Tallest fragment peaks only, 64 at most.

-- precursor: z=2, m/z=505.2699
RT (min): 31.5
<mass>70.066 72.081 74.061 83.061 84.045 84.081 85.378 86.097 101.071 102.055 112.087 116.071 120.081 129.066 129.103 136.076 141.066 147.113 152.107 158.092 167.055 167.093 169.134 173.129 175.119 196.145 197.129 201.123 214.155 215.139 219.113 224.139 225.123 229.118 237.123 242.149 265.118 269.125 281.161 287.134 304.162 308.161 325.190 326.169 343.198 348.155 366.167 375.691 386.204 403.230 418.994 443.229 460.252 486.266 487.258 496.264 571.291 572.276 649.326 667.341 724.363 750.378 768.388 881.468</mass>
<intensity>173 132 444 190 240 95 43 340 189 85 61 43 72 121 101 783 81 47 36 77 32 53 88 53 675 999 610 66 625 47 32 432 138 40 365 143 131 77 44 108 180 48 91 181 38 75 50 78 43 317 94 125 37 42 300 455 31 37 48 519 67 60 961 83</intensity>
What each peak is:
175.119 → y1 +R
304.162 → y2 +E
403.230 → y3 +V
667.341 → y5 +YT
768.388 → y6 +T
881.468 → y7 +L
242.149 → b2 +QL
343.198 → b3 +T
158.092 → y1-NH3
287.134 → y2-NH3
386.204 → y3-NH3
486.266 → y4-H2O
649.326 → y5-H2O
750.378 → y6-H2O
375.691 → y6-H2O++
224.139 → b2-H2O
225.123 → b2-NH3
325.190 → b3-H2O
326.169 → b3-NH3
101.071 → a1
214.155 → a2
496.264 → prec-H2O++
173.129 → internal TV-CO
197.129 → internal LT-H2O
201.123 → internal TV
215.139 → internal LT
229.118 → internal VE
237.123 → internal TY-CO
265.118 → internal TY
348.155 → internal TYT-H2O
366.167 → internal TYT
72.081 → imm V
74.061 → imm T
84.045 → imm E-H2O
86.097 → imm L/I
102.055 → imm E
112.087 → imm R-NH3
136.076 → imm Y
Suggested sequence: QLTYTVER
Conf.: secure, 99%
Monoisotopic mass: 1008.5240 Da
Mass error: +1.2 ppm
Backbone bonds with an ion: 6 of 7
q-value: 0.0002
Measured neutral mass: 1008.525 Da
Order taken from the database: Y4-T5

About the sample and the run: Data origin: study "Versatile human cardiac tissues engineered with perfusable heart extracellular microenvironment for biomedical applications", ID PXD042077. Source species: Sus scrofa domesticus. Experimental condition: material: decellularized heart extracellular matrix hydrogel. Enzyme used for proteolysis: trypsin. Setup: Q Exactive HF, HCD.